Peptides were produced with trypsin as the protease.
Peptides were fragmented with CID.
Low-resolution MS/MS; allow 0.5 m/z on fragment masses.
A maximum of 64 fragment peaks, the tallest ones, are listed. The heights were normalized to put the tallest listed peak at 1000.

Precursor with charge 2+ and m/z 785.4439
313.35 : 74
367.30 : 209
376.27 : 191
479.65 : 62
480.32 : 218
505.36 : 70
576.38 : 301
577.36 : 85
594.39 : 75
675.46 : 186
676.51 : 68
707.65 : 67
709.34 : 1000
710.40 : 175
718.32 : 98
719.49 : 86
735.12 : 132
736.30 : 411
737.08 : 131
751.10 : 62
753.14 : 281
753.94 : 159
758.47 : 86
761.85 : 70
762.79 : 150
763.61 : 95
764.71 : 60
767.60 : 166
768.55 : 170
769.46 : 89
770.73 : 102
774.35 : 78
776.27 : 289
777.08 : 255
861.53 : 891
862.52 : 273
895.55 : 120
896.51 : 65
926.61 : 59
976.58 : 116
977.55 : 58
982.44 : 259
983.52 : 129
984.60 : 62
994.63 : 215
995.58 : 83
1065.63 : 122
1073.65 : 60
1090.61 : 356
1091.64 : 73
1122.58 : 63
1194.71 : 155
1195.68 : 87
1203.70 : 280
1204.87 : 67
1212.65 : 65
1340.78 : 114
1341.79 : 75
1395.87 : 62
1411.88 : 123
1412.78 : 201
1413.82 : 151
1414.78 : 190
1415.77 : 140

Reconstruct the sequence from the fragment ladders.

The precursor has m/z 785.4439 and charge 2+, which gives a neutral mass of 1568.873 Da.

For the y series, read from the C-terminus and start from water plus a proton (19.018):
y1 376.27: +357.25 = K(+229.16)
y2 505.36: +129.09 = E
y3 576.38: +71.02 = A
y4 675.46: +99.08 = V
y5 861.53: +186.07 = W
y6 976.58: +115.05 = D
y7 1090.61: +114.03 = N
y8 1203.70: +113.09 = L/I
Interval from the last y ion to the full peptide (MH+): 366.18 = H with the terminal +229.16

Starting from a proton (1.007), the b series reads from the N-terminus:
b1 367.30: +366.29 = H with the terminal +229.16
b2 480.32: +113.02 = L/I
b3 594.39: +114.07 = N
b4 709.34: +114.95 = D
b5 895.55: +186.21 = W
b6 994.63: +99.08 = V
b7 1065.63: +71.00 = A
b8 1194.71: +129.08 = E
Spacing between the final b ion and MH+ minus water: 357.16 = K(+229.16)

The spectrum matches [+229.1629]-HINDWVAEK[+229.1629], whose calculated mass is 1568.872 Da. Note that the steps do not separate L from I.

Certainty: 99%
Explained peaks: 709.34: b4 | 861.53: y5 | 1090.61: y7 | 576.38: y3 | 1203.70: y8 | 862.52: y5 13C | 480.32: b2 | 994.63: b6 | 367.30: b1 | 376.27: y1 | 675.46: y4 | 710.40: b4 13C | 1194.71: b8 | 1065.63: b7 | 895.55: b5 | 976.58: y6 | 1195.68: b8 13C | 995.58: b6 13C | 594.39: b3 | 1091.64: y7 13C | 505.36: y2 | 676.51: y4 13C | 1204.87: y8 13C | 896.51: b5 13C | 1073.65: y7-17